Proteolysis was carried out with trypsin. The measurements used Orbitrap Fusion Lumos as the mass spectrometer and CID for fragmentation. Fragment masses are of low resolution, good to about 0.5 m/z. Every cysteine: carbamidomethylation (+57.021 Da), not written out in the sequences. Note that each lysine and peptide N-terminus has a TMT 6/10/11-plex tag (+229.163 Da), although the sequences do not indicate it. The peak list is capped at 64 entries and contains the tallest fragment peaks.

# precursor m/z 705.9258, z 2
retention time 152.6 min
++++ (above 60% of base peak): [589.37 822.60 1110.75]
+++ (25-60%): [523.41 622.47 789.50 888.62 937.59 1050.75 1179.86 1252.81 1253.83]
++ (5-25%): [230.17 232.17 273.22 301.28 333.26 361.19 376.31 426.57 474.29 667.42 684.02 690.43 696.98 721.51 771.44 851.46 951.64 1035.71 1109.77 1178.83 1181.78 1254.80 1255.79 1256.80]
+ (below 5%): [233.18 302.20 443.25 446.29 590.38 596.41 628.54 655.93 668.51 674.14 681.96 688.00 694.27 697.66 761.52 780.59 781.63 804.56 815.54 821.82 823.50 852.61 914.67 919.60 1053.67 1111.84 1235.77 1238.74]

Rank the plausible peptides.
MLDTVVFK
Assignment confidence: 99%
Other possibilities: none in contention

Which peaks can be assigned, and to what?
  589.37 b3
  822.60 y5
  523.41 y2
  622.47 y3
  888.62 b6
  789.50 b5
  937.59 y6
  1050.75 y7
  696.98 precursor-H2O²⁺
  376.31 y1
  690.43 b4
  361.19 b1
  1035.71 b7
  721.51 y4
  474.29 b2
  333.26 a1
  771.44 b5-H2O
  761.52 a5
  823.50 y5 M+1
  590.38 b3 M+1
  804.56 y5-H2O
  446.29 a2
  919.60 y6-H2O

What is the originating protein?
26S proteasome non-ATPase regulatory subunit 14 (PSMD14, O00487), residues 303 to 310.

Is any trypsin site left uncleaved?
Zero.